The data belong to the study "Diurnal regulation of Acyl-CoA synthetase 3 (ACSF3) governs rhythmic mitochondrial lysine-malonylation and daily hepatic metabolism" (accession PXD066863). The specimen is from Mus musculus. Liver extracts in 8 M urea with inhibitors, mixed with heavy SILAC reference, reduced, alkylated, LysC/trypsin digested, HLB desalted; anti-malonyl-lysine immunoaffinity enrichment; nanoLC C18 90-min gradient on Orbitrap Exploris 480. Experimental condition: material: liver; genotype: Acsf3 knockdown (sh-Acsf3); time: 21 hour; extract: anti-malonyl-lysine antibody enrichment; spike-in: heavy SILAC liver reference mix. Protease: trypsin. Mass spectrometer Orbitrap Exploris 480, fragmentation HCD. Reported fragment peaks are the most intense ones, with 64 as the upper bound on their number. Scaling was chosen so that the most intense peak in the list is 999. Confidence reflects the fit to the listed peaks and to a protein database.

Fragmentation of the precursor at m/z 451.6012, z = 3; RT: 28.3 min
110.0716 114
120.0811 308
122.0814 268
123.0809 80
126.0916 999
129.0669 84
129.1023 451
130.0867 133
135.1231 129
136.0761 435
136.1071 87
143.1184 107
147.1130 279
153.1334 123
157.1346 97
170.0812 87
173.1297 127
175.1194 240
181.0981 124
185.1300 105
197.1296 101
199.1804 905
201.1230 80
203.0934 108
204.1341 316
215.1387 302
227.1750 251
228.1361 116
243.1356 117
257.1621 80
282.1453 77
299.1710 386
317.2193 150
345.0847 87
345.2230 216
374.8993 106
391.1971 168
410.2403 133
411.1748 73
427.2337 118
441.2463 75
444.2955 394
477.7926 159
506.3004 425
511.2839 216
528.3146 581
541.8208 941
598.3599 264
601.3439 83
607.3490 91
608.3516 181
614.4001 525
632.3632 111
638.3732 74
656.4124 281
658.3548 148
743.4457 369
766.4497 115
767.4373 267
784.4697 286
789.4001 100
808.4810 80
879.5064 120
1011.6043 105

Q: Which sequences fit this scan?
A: ILAGK[Malonyl]QKPNLGK
Assignment confidence: very high, 99%
Alternative assignments: none found

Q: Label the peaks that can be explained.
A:
199.18  a_2
528.31  y_5
129.10  y_1-H2O
204.13  y_2
784.47  y_7
656.41  y_6
147.11  y_1
767.44  y_7-NH3
227.18  b_2
511.28  y_5-NH3
317.22  y_3
130.09  y_1-NH3